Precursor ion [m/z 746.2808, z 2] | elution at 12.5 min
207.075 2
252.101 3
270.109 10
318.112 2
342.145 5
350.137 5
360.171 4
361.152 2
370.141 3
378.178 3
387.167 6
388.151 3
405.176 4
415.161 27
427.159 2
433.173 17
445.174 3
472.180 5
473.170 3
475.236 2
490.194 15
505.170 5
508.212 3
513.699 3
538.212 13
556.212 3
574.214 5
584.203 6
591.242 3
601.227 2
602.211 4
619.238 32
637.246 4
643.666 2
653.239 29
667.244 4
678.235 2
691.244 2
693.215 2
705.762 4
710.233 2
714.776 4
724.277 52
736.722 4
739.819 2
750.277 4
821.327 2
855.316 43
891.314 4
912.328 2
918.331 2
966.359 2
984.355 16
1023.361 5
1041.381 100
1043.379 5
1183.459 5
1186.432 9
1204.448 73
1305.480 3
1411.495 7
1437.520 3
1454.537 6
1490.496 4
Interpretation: [Carbamidomethyl]-ETYGEMADC[Carbamidomethyl]C[Carbamidomethyl]AK (0.65); alternatively E[Carbamidomethyl]TYGEMADC[Carbamidomethyl]C[Carbamidomethyl]AK (0.20)
The peaks do not settle the modification site.
Species: Homo sapiens
Measured neutral mass: 1490.547 Da
Labelled peaks for the leading candidate:
270.109 → b2-H2O+
318.112 → internal GEM
350.137 → internal YGE
360.171 → y3-H2O+
361.152 → y3-NH3+
378.178 → y3+
433.173 → b3-H2O+
490.194 → b4-H2O+
538.212 → y4+
619.238 → b5-H2O+
637.246 → b5+
653.239 → y5+
724.277 → y6+
750.277 → b6-H2O+
855.316 → y7+
966.359 → y8-H2O+
984.355 → y8+
1023.361 → y9-H2O+
1041.381 → y9+
1186.432 → y10-H2O+
1204.448 → y10+
1305.480 → y11+

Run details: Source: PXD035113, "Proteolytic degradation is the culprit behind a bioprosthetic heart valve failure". Sample from Homo sapiens. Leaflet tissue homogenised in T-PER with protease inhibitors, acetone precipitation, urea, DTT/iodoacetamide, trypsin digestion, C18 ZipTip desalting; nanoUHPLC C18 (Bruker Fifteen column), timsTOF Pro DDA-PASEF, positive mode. Enzyme: trypsin.